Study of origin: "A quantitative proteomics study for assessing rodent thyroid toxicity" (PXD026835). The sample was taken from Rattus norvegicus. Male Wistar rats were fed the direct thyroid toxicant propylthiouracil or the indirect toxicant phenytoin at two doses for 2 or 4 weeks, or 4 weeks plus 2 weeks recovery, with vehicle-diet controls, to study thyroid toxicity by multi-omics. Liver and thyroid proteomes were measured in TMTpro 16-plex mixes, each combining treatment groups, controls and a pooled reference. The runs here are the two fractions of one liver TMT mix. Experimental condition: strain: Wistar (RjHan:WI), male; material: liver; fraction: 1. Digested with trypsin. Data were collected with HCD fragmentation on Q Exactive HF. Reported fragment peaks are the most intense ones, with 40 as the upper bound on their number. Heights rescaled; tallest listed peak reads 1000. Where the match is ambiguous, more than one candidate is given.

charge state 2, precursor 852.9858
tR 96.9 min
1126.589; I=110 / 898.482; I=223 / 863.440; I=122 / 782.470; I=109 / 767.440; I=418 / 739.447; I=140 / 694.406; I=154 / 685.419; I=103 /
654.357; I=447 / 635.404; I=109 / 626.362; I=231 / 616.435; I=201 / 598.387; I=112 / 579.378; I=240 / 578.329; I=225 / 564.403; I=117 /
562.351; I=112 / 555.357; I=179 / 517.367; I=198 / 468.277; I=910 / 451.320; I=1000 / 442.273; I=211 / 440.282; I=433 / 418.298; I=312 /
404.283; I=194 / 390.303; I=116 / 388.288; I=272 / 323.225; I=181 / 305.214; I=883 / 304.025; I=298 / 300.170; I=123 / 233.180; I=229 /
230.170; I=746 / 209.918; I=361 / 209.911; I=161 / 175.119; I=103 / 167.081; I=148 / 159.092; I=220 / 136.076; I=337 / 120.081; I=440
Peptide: [TMTpro]-YWLMLDQK[TMTpro] (0.99)
Elemental formula: C68[13C]14H127N13[15N]4O19S
Calculated mass: 1703.9566 Da
Share of listed intensity explained: 53%
Bonds covered: 7 of 7
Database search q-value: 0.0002
Order not fixed by the main ion series: none
What each peak is: 451.320 = y1, 579.378 = y2, 694.406 = y3, 468.277 = b1, 654.357 = b2, 767.440 = b3, 898.482 = b4, 1126.589 = b6, 562.351 = y2-NH3, 440.282 = a1, 626.362 = a2, 739.447 = a3, 300.170 = int WL, 136.076 = Y immonium, 159.092 = W immonium, 305.214 = tag ion